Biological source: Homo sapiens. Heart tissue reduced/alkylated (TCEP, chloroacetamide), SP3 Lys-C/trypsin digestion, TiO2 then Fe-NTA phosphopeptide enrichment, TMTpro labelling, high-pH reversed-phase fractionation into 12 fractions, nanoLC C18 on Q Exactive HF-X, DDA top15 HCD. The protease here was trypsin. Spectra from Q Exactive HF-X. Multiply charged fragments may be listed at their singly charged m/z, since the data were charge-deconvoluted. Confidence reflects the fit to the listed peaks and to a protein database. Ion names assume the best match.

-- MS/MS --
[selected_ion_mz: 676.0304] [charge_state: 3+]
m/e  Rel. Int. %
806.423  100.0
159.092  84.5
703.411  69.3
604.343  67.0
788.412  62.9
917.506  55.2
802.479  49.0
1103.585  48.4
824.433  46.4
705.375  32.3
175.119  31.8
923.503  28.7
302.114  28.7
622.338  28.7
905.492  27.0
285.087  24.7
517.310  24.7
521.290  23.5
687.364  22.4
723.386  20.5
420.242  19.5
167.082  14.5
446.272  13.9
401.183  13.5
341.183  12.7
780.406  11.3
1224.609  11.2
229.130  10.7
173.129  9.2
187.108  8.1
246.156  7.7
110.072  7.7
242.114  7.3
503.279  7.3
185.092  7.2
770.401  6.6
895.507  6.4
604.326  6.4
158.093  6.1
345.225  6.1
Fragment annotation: b5-H2O (806.423) | imm W (159.092) | y7 (703.411) | y6 (604.343) | y9 (917.506) | y8 (802.479) | y10 (1103.585) | b5 (824.433) | b4-H2O (705.375) | y1 (175.119) | b6 (923.503) | int(WD) (302.114) | b3 (622.338) | b6-H2O (905.492) | y5 (517.310) | b2 (521.290) | b4 (723.386) | b1 (420.242) | y4 (446.272) | int(VWD) (401.183) | b8 (1224.609) | y2-NH3 (229.130) | int(VS) (187.108) | y2 (246.156) | b2-H2O (503.279) | a6 (895.507) | b3-H2O (604.326) | y1-NH3 (158.093) | y3 (345.225)
Peptide call: [+304.2071]-DTTTTVWDVVSATVAR (99%)
Intensity explained: 83% | Bonds covered: 15 of 15 | Species: Homo sapiens